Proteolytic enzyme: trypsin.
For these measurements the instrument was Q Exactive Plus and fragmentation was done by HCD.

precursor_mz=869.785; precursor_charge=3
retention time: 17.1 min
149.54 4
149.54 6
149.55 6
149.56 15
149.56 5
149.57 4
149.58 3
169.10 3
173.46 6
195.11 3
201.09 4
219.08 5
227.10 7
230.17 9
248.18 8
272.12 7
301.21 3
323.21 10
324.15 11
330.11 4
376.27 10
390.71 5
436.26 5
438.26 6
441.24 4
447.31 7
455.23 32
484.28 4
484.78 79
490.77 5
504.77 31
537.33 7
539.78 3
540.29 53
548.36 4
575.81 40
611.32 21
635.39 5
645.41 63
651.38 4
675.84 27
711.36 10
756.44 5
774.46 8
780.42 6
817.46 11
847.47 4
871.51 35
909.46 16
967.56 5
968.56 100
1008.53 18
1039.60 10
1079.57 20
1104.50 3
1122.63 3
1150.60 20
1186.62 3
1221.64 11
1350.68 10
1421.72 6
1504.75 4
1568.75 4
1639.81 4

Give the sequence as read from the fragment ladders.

The precursor has m/z 869.785 and charge 3+, which gives a neutral mass of 2606.333 Da.

From the C-terminus, the y series, with water plus one proton (19.018) as its origin:
y1 376.27: +357.25 = K(+229.16)
y2 447.31: +71.04 = A
y3 548.36: +101.05 = T
y4 645.41: +97.05 = P
y5 774.46: +129.05 = E
y6 871.51: +97.05 = P
y7 968.56: +97.05 = P
y8 1039.60: +71.04 = A
y9 1186.62: +147.02 = M(+15.99)
The whole peptide (MH+) lies 1420.72 above the last y ion, matching an open gap

b fragments, read from the N-terminus, starting with one proton (1.007):
b1 301.21: +300.20 = A with the terminal +229.16
b2 438.26: +137.05 = H
b3 537.33: +99.07 = V
b4 651.38: +114.05 = N
b5 780.42: +129.04 = E
b6 909.46: +129.04 = E
b7 1008.53: +99.07 = V
b8 1079.57: +71.04 = A
b9 1150.60: +71.03 = A
b10 1221.64: +71.04 = A
b11 1350.68: +129.04 = E
b12 1421.72: +71.04 = A
b13 1568.75: +147.03 = M(+15.99)

[+229.1629]-AHVNEEVAAAEAM[+15.9949]APPEPTAK[+229.1629] matches; calculated mass 2606.342 Da.

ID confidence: 0.99
Fragment assignments: 376.27 y1, 447.31 y2, 548.36 y3, 645.41 y4, 323.21 y4^2+, 774.46 y5, 871.51 y6, 436.26 y6^2+, 968.56 y7, 484.78 y7^2+, 1039.60 y8, 1186.62 y9, 301.21 b1, 438.26 b2, 537.33 b3, 651.38 b4, 780.42 b5, 390.71 b5^2+, 909.46 b6, 455.23 b6^2+, 1008.53 b7, 504.77 b7^2+, 1079.57 b8, 540.29 b8^2+, 1150.60 b9, 575.81 b9^2+, 1221.64 b10, 611.32 b10^2+, 1350.68 b11, 675.84 b11^2+, 1421.72 b12, 711.36 b12^2+, 1568.75 b13, 756.44 y5-H2O, 1122.63 y9-CH4SO, 1504.75 b13-CH4SO, 169.10 int. AP, 195.11 int. PP, 201.09 int. AE, 219.08 int. AM[+15.9949], 227.10 int. PE, 272.12 int. AAE, 324.15 int. PPE, 230.17 intact tag